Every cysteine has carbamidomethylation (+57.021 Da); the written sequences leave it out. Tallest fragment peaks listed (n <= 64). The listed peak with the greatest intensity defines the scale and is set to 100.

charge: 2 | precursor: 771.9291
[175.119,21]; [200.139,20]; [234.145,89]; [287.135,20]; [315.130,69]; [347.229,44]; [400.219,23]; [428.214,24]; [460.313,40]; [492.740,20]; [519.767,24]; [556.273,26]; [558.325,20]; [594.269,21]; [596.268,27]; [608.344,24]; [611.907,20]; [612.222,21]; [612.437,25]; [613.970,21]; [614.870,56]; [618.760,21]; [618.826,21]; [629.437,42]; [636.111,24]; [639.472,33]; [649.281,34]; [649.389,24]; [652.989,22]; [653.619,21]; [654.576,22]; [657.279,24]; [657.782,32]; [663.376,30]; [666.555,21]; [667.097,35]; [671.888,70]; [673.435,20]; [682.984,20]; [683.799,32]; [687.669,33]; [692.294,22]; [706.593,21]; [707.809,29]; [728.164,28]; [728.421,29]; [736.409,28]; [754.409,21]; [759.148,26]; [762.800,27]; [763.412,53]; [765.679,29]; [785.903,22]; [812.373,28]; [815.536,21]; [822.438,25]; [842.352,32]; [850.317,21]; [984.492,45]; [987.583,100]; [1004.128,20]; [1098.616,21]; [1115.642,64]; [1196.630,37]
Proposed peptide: AENLQGDKQVLLSK (near certain)
Precursor error: +1.5 ppm
Bond coverage: 10 of 13
Protein: AP2 domain transcription factor AP2XII-1 (AP2XII1, S8EQW3)
Residues: 1282-1295
Neutral mass: 1541.844 Da
Order not shown by the fragments: G6-D7, K8-Q9, S13-K14
Ion assignments:
[175.119,21] ?; [200.139,20] ?; [234.145,89] y2; [287.135,20] a3; [315.130,69] b3; [347.229,44] y3; [400.219,23] a4; [428.214,24] b4; [460.313,40] y4; [492.740,20] b9++; [519.767,24] ?; [556.273,26] b5; [558.325,20] y10++; [594.269,21] ?; [596.268,27] b6-NH3; [608.344,24] ?; [611.907,20] ?; [612.222,21] ?; [612.437,25] ?; [613.970,21] ?; [614.870,56] y11++; [618.760,21] ?; [618.826,21] ?; [629.437,42] ?; [636.111,24] ?; [639.472,33] ?; [649.281,34] ?; [649.389,24] ?; [652.989,22] ?; [653.619,21] ?; [654.576,22] ?; [657.279,24] ?; [657.782,32] ?; [663.376,30] y12-NH3++; [666.555,21] ?; [667.097,35] ?; [671.888,70] y12++; [673.435,20] ?; [682.984,20] ?; [683.799,32] ?; [687.669,33] ?; [692.294,22] ?; [706.593,21] ?; [707.809,29] ?; [728.164,28] ?; [728.421,29] ?; [736.409,28] y13++; [754.409,21] ?; [759.148,26] ?; [762.800,27] ?; [763.412,53] prec-NH3++; [765.679,29] ?; [785.903,22] ?; [812.373,28] ?; [815.536,21] y7; [822.438,25] ?; [842.352,32] ?; [850.317,21] ?; [984.492,45] ?; [987.583,100] y9; [1004.128,20] ?; [1098.616,21] y10-NH3; [1115.642,64] y10; [1196.630,37] b11

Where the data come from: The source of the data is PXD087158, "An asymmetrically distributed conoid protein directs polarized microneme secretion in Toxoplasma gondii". Derived from Toxoplasma gondii ME49. Sample conditions: extract: streptavidin enrichment of biotinylated proteins, in-gel tryptic digest. Protein digestion was performed with trypsin.